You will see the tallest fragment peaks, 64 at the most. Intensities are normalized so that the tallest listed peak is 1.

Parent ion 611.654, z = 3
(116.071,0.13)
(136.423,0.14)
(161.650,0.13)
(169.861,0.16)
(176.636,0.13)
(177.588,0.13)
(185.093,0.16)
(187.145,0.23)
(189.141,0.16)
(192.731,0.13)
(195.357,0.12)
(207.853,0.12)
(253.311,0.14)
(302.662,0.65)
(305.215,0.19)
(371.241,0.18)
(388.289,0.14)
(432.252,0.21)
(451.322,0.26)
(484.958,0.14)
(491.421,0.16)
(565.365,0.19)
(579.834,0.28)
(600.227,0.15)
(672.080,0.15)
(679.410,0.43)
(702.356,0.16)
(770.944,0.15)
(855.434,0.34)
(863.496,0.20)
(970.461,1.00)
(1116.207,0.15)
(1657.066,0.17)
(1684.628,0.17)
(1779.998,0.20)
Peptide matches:
1. ITRPGNTDDPSGGNK(tmtpro) 0.90
Modifications: a TMTpro tag on K15 | Elemental formula: C69[13C]7H126N22[15N]2O28 | Explained intensity: 47% | Backbone bonds with an ion: 6 of 14 | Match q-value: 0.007 | Neutral mass: 1831.940 Da
Assignments:
451.32 → y1
565.37 → y2
679.41 → y4
863.50 → y6
432.25 → y6²⁺
371.24 → b3
855.43 → b8
970.46 → b9
187.15 → a2
185.09 → internal-PS
600.23 → internal-PGNTDD
305.22 → whole tag

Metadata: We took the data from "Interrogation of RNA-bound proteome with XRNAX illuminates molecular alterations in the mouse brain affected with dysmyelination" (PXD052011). Species sampled: Mus musculus. enzyme=trypsin. Data were collected with HCD fragmentation on Q Exactive HF-X.